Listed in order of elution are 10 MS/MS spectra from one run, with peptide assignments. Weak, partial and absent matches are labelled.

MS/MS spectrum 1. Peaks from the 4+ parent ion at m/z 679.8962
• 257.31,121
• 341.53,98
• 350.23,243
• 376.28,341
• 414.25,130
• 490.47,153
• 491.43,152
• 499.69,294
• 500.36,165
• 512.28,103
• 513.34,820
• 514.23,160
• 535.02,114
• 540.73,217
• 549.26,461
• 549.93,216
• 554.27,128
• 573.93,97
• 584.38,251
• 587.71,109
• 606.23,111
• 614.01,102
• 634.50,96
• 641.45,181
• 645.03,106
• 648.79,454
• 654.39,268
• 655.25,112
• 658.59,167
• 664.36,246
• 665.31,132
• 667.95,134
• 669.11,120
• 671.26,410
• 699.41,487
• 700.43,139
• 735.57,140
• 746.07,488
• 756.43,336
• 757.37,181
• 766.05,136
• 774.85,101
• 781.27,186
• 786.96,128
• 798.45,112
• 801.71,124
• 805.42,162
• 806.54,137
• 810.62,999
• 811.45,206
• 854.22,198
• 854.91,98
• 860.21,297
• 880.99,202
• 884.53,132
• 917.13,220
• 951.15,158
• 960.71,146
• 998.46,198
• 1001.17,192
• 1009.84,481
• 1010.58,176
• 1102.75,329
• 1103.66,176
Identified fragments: 376.28 -> y1 +K[+229.1629]; 699.41 -> y3 +WH; 350.23 -> y3++; 798.45 -> y4 +V; 810.62 -> y9++; 860.21 -> y10++ +V; 917.13 -> y11++ +N; 414.25 -> b2 +[+229.1629]-AI; 584.38 -> b4 +VA; 641.45 -> b5 +G; 756.43 -> b6 +D; 884.53 -> b7 +Q; 998.46 -> b8 +N; 549.26 -> b9++ +V; 880.99 -> b12++ +E[+14.0157]YK[+229.1629]; 1009.84 -> b15++ +GTV; 951.15 -> b14-H2O++; 257.31 -> y2++ or b3++; 513.34 -> y2 or b3; 1102.75 -> y15++ or b16++; 700.43 -> y3 M+1; 757.37 -> b6 M+1
What it could be:
1. [+229.1629]-AIVAGDQNVE[+14.0157]YK[+229.1629]GTVWHK[+229.1629] (0.35)

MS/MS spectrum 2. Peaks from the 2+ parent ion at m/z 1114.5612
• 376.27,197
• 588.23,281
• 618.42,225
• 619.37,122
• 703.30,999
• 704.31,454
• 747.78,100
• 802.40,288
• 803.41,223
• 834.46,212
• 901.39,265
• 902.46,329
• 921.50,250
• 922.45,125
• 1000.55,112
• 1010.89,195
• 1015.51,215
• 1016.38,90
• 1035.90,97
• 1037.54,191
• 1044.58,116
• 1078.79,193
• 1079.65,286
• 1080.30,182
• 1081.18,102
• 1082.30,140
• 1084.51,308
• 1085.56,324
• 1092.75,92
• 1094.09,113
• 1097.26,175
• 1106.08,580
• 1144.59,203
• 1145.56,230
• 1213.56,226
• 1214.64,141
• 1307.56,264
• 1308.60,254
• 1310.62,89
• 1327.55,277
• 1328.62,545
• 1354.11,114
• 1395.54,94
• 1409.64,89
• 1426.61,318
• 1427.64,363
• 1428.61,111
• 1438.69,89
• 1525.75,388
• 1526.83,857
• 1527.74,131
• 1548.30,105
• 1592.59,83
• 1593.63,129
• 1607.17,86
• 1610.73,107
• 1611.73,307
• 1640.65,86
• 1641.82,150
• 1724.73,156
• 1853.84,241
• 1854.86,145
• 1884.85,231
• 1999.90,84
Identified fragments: 376.27 -> y1 +K[+229.1629]; 618.42 -> y3 +LE; 834.46 -> y5 +SE; 921.50 -> y6 +S; 1084.51 -> y7 +Y; 1213.56 -> y8 +E; 1327.55 -> y9 +N; 1426.61 -> y10 +V; 1525.75 -> y11 +V; 1640.65 -> y12 +N[+0.9840]; 588.23 -> b3 +[+229.1629]-DNE; 703.30 -> b4 +N[+0.9840]; 802.40 -> b5 +V; 901.39 -> b6 +V; 1015.51 -> b7 +N; 1144.59 -> b8 +E; 1307.56 -> b9 +Y; 1610.73 -> b12 +SSE; 1310.62 -> y9-NH3; 1409.64 -> y10-NH3; 1592.59 -> b12-H2O; 1593.63 -> b12-NH3; 704.31 -> b4 M+1; 922.45 -> y6 M+1; 1016.38 -> b7 M+1; 1214.64 -> y8 M+1; 1308.60 -> b9 M+1
What it could be:
1. [+229.1629]-DNEN[+0.9840]VVNEYSSELEK[+229.1629] (0.98)
Calculated mass: 2227.0898 Da
Matched intensity: 46%
Bonds covered: 10 of 14
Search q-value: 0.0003
Order not shown by the fragments: D1-E3, S11-E12, L13-E14

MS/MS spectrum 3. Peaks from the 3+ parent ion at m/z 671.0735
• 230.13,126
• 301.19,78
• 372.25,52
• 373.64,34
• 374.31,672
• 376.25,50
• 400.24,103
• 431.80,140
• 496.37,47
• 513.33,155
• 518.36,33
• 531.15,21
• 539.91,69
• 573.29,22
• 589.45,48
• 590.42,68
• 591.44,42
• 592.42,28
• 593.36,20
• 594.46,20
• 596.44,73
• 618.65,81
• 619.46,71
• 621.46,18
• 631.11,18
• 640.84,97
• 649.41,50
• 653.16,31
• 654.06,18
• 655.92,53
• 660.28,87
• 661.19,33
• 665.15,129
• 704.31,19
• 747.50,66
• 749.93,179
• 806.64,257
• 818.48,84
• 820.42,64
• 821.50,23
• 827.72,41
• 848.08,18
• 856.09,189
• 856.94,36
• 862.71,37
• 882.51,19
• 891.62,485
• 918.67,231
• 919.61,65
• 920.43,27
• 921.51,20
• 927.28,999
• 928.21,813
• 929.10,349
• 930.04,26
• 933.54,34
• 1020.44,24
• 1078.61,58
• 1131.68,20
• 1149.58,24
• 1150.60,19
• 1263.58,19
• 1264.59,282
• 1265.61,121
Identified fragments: no assignments
What it could be: no reliable match

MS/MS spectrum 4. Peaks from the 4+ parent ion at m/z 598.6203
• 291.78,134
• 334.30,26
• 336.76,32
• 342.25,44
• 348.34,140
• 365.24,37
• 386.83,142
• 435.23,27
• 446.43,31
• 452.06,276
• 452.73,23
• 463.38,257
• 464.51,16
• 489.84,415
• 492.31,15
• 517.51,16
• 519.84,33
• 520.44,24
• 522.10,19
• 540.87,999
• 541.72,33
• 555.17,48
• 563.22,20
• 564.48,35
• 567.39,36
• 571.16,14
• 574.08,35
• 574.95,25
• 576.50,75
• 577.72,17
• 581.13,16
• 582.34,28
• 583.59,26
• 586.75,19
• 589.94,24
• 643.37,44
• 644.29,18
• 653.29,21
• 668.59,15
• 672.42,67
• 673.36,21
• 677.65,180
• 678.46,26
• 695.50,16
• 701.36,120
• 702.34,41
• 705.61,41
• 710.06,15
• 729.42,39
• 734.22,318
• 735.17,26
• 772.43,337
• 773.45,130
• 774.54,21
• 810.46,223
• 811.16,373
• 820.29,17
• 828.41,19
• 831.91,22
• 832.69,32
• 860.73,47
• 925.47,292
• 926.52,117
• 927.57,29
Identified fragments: no assignments
What it could be: no confident match

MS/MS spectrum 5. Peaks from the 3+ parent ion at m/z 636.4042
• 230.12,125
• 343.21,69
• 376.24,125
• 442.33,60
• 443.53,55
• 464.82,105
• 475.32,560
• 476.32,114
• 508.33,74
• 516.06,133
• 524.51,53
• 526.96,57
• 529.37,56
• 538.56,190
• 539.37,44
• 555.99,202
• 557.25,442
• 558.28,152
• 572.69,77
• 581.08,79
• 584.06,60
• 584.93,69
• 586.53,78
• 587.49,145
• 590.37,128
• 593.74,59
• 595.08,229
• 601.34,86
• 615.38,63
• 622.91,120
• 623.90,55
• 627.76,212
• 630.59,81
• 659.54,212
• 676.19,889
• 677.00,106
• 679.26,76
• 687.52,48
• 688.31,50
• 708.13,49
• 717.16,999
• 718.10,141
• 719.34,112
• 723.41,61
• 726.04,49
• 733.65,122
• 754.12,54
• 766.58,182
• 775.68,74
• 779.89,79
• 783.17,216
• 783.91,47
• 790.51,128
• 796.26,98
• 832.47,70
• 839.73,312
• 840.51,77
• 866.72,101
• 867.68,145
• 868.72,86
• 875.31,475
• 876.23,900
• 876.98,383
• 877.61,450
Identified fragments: no assignments
What it could be: unknown

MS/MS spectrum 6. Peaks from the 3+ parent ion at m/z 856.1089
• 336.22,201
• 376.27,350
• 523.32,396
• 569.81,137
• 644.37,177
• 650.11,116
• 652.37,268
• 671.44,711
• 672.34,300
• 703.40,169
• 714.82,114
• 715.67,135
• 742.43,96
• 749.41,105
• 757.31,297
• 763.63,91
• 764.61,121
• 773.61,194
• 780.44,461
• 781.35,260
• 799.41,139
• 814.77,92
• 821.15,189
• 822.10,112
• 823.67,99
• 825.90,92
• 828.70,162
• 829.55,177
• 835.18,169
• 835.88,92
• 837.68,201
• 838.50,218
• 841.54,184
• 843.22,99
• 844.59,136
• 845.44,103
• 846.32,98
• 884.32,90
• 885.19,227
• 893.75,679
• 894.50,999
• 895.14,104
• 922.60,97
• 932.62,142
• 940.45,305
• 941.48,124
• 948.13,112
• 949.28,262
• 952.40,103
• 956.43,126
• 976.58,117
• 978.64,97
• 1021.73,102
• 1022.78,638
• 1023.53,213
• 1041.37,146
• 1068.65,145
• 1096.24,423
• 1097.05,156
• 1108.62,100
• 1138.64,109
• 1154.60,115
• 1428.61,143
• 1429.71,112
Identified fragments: 376.27 -> y1 +K[+229.1629]; 523.32 -> y2 +F; 652.37 -> y3 +E; 780.44 -> y4 +Q; 1021.73 -> y6 +QI; 1108.62 -> y7 +S; 823.67 -> y11++; 932.62 -> y13++ +FA; 703.40 -> b5; 1068.65 -> b8 +FAM[+15.9949]; 773.61 -> b12++; 837.68 -> b13++ +Q; 1022.78 -> b16++ +IQE; 1096.24 -> b17++ +F; 893.75 -> b14++ or y5; 781.35 -> y4 M+1
What it could be:
1. [+229.1629]-ATSN[+0.9840]VFAM[+15.9949]FDQSQIQEFK[+229.1629] (0.90)
Calculated mass: 2565.2827 Da
Matched intensity: 35%
Bonds covered: 10 of 17
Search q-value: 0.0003
Order not shown by the fragments: A1-V5, F6-A7, F9-Q11

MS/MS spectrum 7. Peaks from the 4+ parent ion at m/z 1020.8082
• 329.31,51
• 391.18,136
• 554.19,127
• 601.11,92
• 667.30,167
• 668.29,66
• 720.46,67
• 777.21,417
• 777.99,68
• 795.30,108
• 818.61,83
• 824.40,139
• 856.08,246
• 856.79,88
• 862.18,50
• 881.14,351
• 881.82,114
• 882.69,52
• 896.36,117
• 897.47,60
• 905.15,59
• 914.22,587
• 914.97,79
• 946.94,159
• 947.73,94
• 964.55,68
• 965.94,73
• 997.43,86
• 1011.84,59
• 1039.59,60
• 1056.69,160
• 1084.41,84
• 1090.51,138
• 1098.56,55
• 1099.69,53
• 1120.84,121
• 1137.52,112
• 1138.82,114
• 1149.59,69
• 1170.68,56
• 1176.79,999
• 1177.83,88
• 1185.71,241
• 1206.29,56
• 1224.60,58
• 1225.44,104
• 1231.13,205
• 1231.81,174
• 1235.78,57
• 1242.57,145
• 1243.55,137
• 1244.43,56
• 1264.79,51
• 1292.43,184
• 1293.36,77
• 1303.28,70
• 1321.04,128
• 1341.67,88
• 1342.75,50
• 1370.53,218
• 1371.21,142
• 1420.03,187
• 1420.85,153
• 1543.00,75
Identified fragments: 391.18 -> y3 +TDR; 554.19 -> y4 +Y; 667.30 -> y5 +L; 795.30 -> y6 +Q; 896.36 -> y7 +T; 997.43 -> y8 +T; 1098.56 -> y9 +T; 1242.57 -> y11 +GS; 1341.67 -> y12 +V; 1264.79 -> y23++; 329.31 -> b1 +[+229.1629]-V; 601.11 -> b7++; 720.46 -> b10++ +PAA; 777.21 -> b11++ +L; 1039.59 -> b16++; 1120.84 -> b17++ +Y; 1235.78 -> b19++ +ET; 1292.43 -> b20++ +L; 1370.53 -> b22++ +GV; 1420.03 -> b23++ +V; 1224.60 -> y11-H2O; 1321.04 -> b21++ or y24++; 668.29 -> y5 M+1; 897.47 -> y7 M+1; 1243.55 -> y11 M+1; 1342.75 -> y12 M+1
What it could be:
1. [+229.1629]-VPGE[+14.0157]K[+229.1629]GC[+57.0215]PAALPLSNLYETLGVVGSTTTQLYTDR (0.75)

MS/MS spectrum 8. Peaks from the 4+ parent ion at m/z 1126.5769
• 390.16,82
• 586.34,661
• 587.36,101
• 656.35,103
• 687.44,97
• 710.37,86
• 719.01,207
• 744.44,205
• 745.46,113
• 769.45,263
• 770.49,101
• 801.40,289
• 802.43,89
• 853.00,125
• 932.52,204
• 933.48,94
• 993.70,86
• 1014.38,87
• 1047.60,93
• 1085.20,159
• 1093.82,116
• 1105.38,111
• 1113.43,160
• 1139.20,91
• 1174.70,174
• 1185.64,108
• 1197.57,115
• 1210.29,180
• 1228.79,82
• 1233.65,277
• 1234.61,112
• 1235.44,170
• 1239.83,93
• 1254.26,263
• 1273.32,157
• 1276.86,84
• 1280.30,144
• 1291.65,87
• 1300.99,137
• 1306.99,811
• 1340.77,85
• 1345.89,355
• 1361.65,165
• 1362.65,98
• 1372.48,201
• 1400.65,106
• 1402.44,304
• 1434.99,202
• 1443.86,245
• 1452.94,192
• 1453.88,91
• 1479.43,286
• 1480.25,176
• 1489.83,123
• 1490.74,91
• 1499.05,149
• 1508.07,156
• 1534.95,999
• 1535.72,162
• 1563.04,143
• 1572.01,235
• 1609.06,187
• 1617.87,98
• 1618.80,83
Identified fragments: 390.16 -> y3 +QSR; 586.34 -> y5 +PV; 687.44 -> y6 +T; 744.44 -> y7 +G; 801.40 -> y8 +G; 1400.65 -> y13; 1508.07 -> y29++; 1572.01 -> y31++ +GA; 656.35 -> b4; 769.45 -> b5 +I; 932.52 -> b6 +Y; 1047.60 -> b7 +N[+0.9840]; 1233.65 -> b8 +W; 1361.65 -> b9 +Q; 1489.83 -> b11 +GA; 1617.87 -> b12 +Q; 1210.29 -> b20++; 1345.89 -> b23++ +SAI; 1402.44 -> b24++ +L; 1452.94 -> b25++ +T; 1609.06 -> b28++ +AQL; 1340.77 -> y26-H2O++; 1280.30 -> b22-H2O++; 1479.43 -> b26-H2O++; 1443.86 -> y28++ or b25-H2O++; 587.36 -> y5 M+1; 745.46 -> y7 M+1; 770.49 -> b5 M+1; 802.43 -> y8 M+1; 933.48 -> b6 M+1; 1234.61 -> b8 M+1; 1362.65 -> b9 M+1; 1490.74 -> b11 M+1; 1618.80 -> b12 M+1
What it could be:
1. [+229.1629]-QGQIIYN[+0.9840]WQGAQSTQDEVAASAILTAQLDEELGGTPVQSR (0.75)
2. [+229.1629]-Q[+0.9840]GQIIYNWQGAQSTQDEVAASAILTAQLDEELGGTPVQSR (0.10)

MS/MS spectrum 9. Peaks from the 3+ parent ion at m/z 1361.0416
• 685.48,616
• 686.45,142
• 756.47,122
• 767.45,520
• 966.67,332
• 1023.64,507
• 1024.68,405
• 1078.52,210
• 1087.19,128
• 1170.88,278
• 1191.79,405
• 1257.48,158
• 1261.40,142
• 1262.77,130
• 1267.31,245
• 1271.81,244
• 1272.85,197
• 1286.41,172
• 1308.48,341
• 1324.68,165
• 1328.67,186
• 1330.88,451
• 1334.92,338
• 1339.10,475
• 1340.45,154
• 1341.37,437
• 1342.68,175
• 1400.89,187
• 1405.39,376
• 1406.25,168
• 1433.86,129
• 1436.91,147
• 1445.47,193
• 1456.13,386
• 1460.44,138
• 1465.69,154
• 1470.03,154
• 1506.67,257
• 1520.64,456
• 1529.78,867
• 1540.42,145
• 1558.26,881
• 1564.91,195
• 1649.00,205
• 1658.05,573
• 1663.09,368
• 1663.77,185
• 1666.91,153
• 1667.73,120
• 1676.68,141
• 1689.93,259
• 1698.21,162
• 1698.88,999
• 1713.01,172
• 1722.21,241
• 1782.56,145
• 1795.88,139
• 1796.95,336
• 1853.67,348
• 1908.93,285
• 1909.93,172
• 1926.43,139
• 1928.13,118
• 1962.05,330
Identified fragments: 685.48 -> y4; 756.47 -> y5 +A; 966.67 -> y7 +PL; 1023.64 -> y8 +G; 1170.88 -> y9 +F; 1271.81 -> y10 +T; 1400.89 -> y11 +E; 1666.91 -> y13 +HE; 1928.13 -> y15 +C[+57.0215]T; 1308.48 -> y21++; 1658.05 -> y27++; 1722.21 -> y28++ +E; 1795.88 -> y29++ +F; 767.45 -> b4; 1078.52 -> b7 +PTL; 1191.79 -> b8 +L; 1465.69 -> b10 +C[+57.0215]N; 1564.91 -> b11 +V; 1341.37 -> b20++; 1405.39 -> b21++ +E; 1456.13 -> b22++ +T; 1558.26 -> b24++ +FG; 1663.09 -> b26++ +PL; 1698.88 -> b27++ +A; 1796.95 -> b29++ +PV; 1853.67 -> b30++ +I; 1436.91 -> y23-H2O++; 1689.93 -> b27-H2O++; 1529.78 -> y12 or b23++; 686.45 -> y4 M+1; 1024.68 -> y8 M+1; 1272.85 -> y10 M+1; 1667.73 -> y13 M+1
What it could be:
1. [+229.1629]-NFFEPTLLC[+57.0215]NVTQ[+0.9840]DMLC[+57.0215]THEETFGPLAPVIK[+229.1629] (0.50)
2. [+229.1629]-NFFEPTLLC[+57.0215]N[+0.9840]VTQDMLC[+57.0215]THEETFGPLAPVIK[+229.1629] (0.25)
3. [+229.1629]-NFFEPTLLC[+57.0215]NVTQDMLC[+57.0215]THEETFGPLAPVIK[+229.1629] with an M+1 precursor (0.15)

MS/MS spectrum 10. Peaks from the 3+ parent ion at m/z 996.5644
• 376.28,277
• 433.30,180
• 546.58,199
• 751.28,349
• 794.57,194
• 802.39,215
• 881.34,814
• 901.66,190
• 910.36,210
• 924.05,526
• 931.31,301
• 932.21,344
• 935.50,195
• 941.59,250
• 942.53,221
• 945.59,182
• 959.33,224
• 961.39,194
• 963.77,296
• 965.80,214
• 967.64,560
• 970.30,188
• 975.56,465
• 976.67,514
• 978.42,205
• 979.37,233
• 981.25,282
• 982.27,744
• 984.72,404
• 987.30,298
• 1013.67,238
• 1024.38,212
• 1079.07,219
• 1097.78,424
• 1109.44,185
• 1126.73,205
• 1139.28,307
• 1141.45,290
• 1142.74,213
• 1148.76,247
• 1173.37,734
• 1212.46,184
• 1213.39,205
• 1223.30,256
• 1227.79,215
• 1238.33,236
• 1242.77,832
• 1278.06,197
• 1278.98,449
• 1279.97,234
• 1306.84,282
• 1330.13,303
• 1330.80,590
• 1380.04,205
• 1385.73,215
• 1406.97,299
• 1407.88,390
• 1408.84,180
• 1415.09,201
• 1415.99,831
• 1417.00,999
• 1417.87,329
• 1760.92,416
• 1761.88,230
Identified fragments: 376.28 -> y1 +K[+229.1629]; 433.30 -> y2 +G; 546.58 -> y3 +L; 794.57 -> y5 +TF; 941.59 -> y6 +F; 1141.45 -> y8 +SL; 1406.97 -> y10 +NE[+21.9819]; 1760.92 -> y13 +PQE; 881.34 -> y13++; 931.31 -> y14++ +T; 1173.37 -> y19++; 1330.13 -> y22++ +TNV; 1013.67 -> b8; 1126.73 -> b9 +L; 1227.79 -> b10 +T; 924.05 -> b15++; 967.64 -> b16++ +S; 1024.38 -> b17++ +L; 1097.78 -> b18++ +F; 1278.06 -> b21++ +TFL; 1139.28 -> b19-H2O++; 1306.84 -> b22++ or b11-H2O; 1761.88 -> y13 M+1
What it could be:
1. [+229.1629]-VTNVGSLLLTPQENESLFTFLGK[+229.1629] and a sodium ion in place of a proton (+21.982 Da), position not fixed by the fragments (0.90)

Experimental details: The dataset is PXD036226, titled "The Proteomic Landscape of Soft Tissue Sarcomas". Organism(s): Homo sapiens. Experimental condition: material: formalin-fixed paraffin-embedded tumour tissue; clinical group: soft tissue sarcoma; mixed: 10 sarcoma patient samples plus pooled reference; fraction: high-pH fraction 04. Protein cleavage by trypsin. Fragmentation: CID; instrument: Orbitrap Fusion Lumos. Fragment masses are of low resolution, good to about 0.5 m/z.